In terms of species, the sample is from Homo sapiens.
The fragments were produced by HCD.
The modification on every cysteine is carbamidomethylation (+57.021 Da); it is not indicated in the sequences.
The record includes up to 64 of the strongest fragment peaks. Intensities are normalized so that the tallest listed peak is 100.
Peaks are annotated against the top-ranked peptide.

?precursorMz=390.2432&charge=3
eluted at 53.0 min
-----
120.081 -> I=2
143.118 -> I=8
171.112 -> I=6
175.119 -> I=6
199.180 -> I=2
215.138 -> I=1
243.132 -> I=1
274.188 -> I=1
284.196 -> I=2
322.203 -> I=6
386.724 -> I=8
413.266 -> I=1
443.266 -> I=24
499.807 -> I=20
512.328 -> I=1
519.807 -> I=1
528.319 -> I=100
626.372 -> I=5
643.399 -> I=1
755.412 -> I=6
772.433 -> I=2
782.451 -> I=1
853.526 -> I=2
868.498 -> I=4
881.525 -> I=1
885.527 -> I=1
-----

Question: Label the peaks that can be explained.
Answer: 143.118: a2; 171.112: b2; 175.119: y1; 215.138: int(LE-28); 243.132: int(LE); 274.188: y2; 284.196: b3; 322.203: y5^2; 386.724: y6^2; 413.266: y3-17; 443.266: y7^2; 499.807: y8^2; 512.328: y4-17; 519.807: y9-17^2; 528.319: y9^2; 626.372: y5-17; 643.399: y5; 755.412: y6-17; 868.498: y7-17; 885.527: y7

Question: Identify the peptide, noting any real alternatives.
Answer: LGLLENVRVR
Probability: 99%